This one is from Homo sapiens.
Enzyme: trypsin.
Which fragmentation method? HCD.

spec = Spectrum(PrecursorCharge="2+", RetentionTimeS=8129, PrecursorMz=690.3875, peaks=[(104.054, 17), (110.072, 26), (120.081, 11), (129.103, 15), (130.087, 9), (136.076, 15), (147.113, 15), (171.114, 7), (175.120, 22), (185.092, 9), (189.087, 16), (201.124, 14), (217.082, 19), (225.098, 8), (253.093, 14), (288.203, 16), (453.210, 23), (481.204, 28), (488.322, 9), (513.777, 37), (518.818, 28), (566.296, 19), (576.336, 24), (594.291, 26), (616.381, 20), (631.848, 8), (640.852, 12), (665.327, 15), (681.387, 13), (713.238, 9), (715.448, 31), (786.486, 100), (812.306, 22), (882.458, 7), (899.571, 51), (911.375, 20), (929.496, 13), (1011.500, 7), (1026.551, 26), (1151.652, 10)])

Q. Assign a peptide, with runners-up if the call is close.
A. VEDHLAVQSLIR - 99%

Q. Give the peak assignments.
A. [(786.486, "y7"), (899.571, "y8"), (715.448, "y6"), (481.204, "b4"), (518.818, "y9^2"), (594.291, "b5"), (110.072, "immonium H"), (576.336, "y10^2"), (453.210, "a4"), (175.120, "y1"), (616.381, "y5"), (566.296, "a5"), (288.203, "y2"), (665.327, "b6"), (201.124, "a2"), (253.093, "int DH"), (681.387, "prec-H2O^2"), (640.852, "y11^2"), (1151.652, "y10"), (488.322, "y4"), (631.848, "y11-H2O^2"), (225.098, "int DH-CO"), (171.114, "int AV")]